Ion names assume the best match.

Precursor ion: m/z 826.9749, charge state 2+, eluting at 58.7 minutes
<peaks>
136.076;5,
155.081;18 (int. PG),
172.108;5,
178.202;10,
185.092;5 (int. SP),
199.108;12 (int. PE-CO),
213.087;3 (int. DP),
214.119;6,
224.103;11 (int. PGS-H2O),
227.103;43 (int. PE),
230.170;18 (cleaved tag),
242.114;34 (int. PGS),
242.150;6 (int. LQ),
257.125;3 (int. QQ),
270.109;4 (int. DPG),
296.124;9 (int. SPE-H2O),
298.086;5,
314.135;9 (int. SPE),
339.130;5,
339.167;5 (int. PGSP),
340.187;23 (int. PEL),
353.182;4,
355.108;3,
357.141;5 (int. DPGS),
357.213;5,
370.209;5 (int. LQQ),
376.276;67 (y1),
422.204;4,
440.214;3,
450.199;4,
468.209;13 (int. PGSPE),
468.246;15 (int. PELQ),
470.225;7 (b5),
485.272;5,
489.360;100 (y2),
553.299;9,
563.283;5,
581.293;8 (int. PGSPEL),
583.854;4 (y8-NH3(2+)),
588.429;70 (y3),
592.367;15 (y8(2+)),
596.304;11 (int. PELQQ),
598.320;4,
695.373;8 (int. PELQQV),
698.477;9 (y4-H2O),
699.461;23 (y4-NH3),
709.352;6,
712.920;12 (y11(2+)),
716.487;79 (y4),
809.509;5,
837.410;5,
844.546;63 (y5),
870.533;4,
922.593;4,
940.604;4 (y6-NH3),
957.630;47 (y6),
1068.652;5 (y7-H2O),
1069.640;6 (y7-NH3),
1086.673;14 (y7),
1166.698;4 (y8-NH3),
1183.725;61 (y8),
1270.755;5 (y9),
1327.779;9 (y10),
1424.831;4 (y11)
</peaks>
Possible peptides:
  LDPGSPELQQVLK(+229.16) | confident
Theoretical neutral mass: 1651.9348 Da
Precursor mass error: +0.3 ppm
Protein match: Fatty acid synthase (Fasn, P19096)
Location: 1479-1491
Organism: Mus musculus
Measured neutral mass: 1651.935 Da

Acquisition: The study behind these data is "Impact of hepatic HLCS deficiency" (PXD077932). Sample source (organism): Mus musculus. Recorded for this sample: run type: fraction series; material: liver; genotype: Hlcs floxed; time: 24 h fasted; tmt mix: eGFP-injected control and iCre-injected Hlcs liver knockout; fraction: 18. The protease used was trypsin. The instrument was Orbitrap Fusion Lumos, and the fragmentation method was HCD.